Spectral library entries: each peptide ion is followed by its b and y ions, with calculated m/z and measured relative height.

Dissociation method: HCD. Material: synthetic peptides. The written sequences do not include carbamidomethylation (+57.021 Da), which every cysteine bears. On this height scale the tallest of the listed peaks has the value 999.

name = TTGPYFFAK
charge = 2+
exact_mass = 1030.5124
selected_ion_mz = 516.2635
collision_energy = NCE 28
(147.113,188) [y1]
(203.103,440) [b2]
(218.150,31) [y2]
(338.179,35) [y5²⁺]
(365.218,93) [y3]
(386.705,298) [y6²⁺]
(415.216,194) [y7²⁺]
(465.740,73) [y8²⁺]
(512.287,152) [y4]
(675.350,121) [y5]
(772.403,230) [y6]
(829.424,999) [y7]
(930.472,99) [y8]

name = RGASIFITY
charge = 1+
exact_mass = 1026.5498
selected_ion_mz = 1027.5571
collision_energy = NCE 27
(214.130,136) [b2]
(285.167,159) [b3]
(372.199,164) [b4]
(485.283,183) [b5]
(632.352,215) [b6]
(745.436,329) [b7]
(846.483,999) [b8]

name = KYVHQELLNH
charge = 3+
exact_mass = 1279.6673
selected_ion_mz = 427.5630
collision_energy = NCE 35
(156.077,999) [y1]
(248.648,22) [y4²⁺]
(264.650,165) [b4²⁺]
(270.120,348) [y2]
(292.166,18) [b2]
(328.679,54) [b5²⁺]
(383.204,183) [y3]
(391.234,38) [b3]
(393.201,115) [b6²⁺]
(445.728,376) [y7²⁺]
(449.743,59) [b7²⁺]
(495.262,86) [y8²⁺]
(496.288,132) [y4]
(528.293,181) [b4]
(576.793,87) [y9²⁺]
(625.330,93) [y5]
(656.352,15) [b5]
(753.389,79) [y6]
(785.394,30) [b6]
(890.448,74) [y7]
(898.478,38) [b7]

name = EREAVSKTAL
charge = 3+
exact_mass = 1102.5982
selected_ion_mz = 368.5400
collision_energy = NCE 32
(132.102,232) [y1]
(203.139,47) [y2]
(208.100,26) [b3²⁺]
(243.619,15) [b4²⁺]
(286.151,227) [b2]
(304.187,65) [y3]
(415.194,655) [b3]
(432.282,112) [y4]
(486.231,999) [b4]
(519.314,423) [y5]
(585.299,109) [b5]
(618.382,20) [y6]
(672.331,59) [b6]
(800.426,51) [b7]

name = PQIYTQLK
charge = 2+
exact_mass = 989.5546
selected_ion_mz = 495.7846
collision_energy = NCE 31
(147.113,265) [y1]
(226.119,999) [b2]
(260.197,155) [y2]
(326.687,31) [y5²⁺]
(339.203,264) [b3]
(388.255,38) [y3]
(489.303,201) [y4]
(502.266,53) [b4]
(603.314,64) [b5]
(652.366,541) [y5]
(731.372,87) [b6]
(765.451,975) [y6]
(893.509,355) [y7]

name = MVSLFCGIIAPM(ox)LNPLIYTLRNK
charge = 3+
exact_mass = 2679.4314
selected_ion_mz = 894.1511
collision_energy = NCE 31
(147.113,61) [y1]
(231.116,388) [b2]
(261.156,77) [y2]
(318.148,418) [b3]
(417.257,43) [y3]
(431.232,109) [b4]
(530.341,93) [y4]
(559.340,121) [y9²⁺]
(631.389,162) [y5]
(746.421,48) [y12²⁺]
(794.452,434) [y6]
(794.948,999) [y13²⁺]
(830.466,497) [y14²⁺]
(887.008,365) [y15²⁺]
(907.536,154) [y7]
(908.437,60) [b8]
(972.061,232) [y17²⁺]
(1052.076,292) [y18²⁺]
(1092.558,80) [b10]
(1117.673,554) [y9]
(1125.610,228) [y19²⁺]
(1225.669,154) [y21²⁺]
(1231.716,196) [y10]
(1344.800,122) [y11]
(1588.888,286) [y13]
(1659.925,93) [y14]
(1773.009,44) [y15]

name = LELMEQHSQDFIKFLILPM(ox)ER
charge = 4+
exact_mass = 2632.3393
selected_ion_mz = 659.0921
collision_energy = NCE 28
(175.119,35) [y1]
(243.134,999) [b2]
(274.628,110) [y4²⁺]
(304.162,14) [y2]
(331.171,21) [y5²⁺]
(356.218,139) [b3]
(387.713,7) [y6²⁺]
(444.255,9) [y7²⁺]
(451.197,10) [y3]
(487.258,11) [b4]
(517.789,16) [y8²⁺]
(548.250,666) [y4]
(581.836,119) [y9²⁺]
(606.272,22) [b10²⁺]
(616.301,11) [b5]
(630.670,33) [y15³⁺]
(638.378,13) [y10²⁺]
(661.334,388) [y5]
(673.356,41) [y16³⁺]
(679.806,41) [b11²⁺]
(696.040,11) [b17³⁺]
(711.913,63) [y11²⁺]
(716.370,97) [y17³⁺]
(744.360,49) [b6]
(760.050,315) [y18³⁺]
(769.426,17) [y12²⁺]
(774.418,428) [y6]
(777.402,33) [b19³⁺]
(797.745,951) [y19³⁺]
(800.395,42) [b13²⁺]
(833.455,17) [y13²⁺]
(840.759,243) [y20³⁺]
(873.930,74) [b14²⁺]
(876.971,97) [y14²⁺]
(887.502,207) [y7]
(930.472,65) [b15²⁺]
(945.501,99) [y15²⁺]
(987.014,49) [b16²⁺]
(1009.530,28) [y16²⁺]
(1034.570,229) [y8]
(1074.051,45) [y17²⁺]
(1139.572,12) [y18²⁺]
(1162.665,45) [y9]
(1211.536,20) [b10]
(1275.749,10) [y10]
(1358.604,60) [b11]
(1471.689,36) [b12]

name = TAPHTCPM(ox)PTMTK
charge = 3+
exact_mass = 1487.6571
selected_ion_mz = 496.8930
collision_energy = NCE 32
(147.113,175) [y1]
(173.092,547) [b2]
(248.160,193) [y2]
(270.145,34) [b3]
(289.154,78) [y5²⁺]
(334.645,89) [b6²⁺]
(379.201,197) [y3]
(383.171,122) [b7²⁺]
(407.204,25) [b4]
(411.198,176) [y7²⁺]
(456.689,15) [b8²⁺]
(480.249,110) [y4]
(505.215,17) [b9²⁺]
(508.251,18) [b5]
(577.301,999) [y5]
(610.267,225) [y10²⁺]
(658.793,342) [y11²⁺]
(668.282,226) [b6]
(694.312,29) [y12²⁺]
(724.337,31) [y6]
(821.390,136) [y7]
(912.370,20) [b8]
(981.420,60) [y8]
(1082.468,114) [y9]

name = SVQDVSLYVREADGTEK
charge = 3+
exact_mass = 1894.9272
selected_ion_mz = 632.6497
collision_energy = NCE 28
(147.113,78) [y1]
(187.108,194) [b2]
(276.155,14) [y2]
(315.166,40) [b3]
(430.193,41) [b4]
(434.225,108) [y4]
(453.220,15) [y8²⁺]
(502.754,55) [y9²⁺]
(529.262,11) [b5]
(549.251,14) [y5]
(584.286,130) [y10²⁺]
(640.828,72) [y11²⁺]
(684.344,420) [y12²⁺]
(733.878,216) [y13²⁺]
(791.391,515) [y14²⁺]
(855.421,999) [y15²⁺]
(905.432,19) [y8]

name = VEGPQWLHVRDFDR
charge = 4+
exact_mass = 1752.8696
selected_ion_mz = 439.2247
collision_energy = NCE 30
(175.119,261) [y1]
(229.118,162) [b2]
(286.140,13) [b3]
(315.495,26) [y7³⁺]
(354.675,42) [y5²⁺]
(404.209,121) [y6²⁺]
(437.214,128) [y3]
(472.738,433) [y7²⁺]
(474.240,8) [b8²⁺]
(490.253,272) [y11³⁺]
(509.260,94) [y12³⁺]
(529.281,566) [y8²⁺]
(552.241,45) [y4]
(622.320,999) [y9²⁺]
(686.349,433) [y10²⁺]
(734.876,85) [y11²⁺]
(763.387,12) [y12²⁺]
(790.386,29) [b13²⁺]

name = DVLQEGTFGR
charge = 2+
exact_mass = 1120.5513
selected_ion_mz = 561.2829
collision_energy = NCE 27
(175.119,26) [y1]
(215.103,775) [b2]
(232.140,92) [y2]
(269.143,3) [y5²⁺]
(328.187,218) [b3]
(379.209,114) [y3]
(397.693,120) [y7²⁺]
(454.235,335) [y8²⁺]
(456.245,63) [b4]
(480.257,84) [y4]
(503.769,5) [y9²⁺]
(537.278,667) [y5]
(585.288,58) [b5]
(642.309,6) [b6]
(666.321,999) [y6]
(743.357,5) [b7]
(794.379,719) [y7]
(890.425,29) [b8]
(907.463,393) [y8]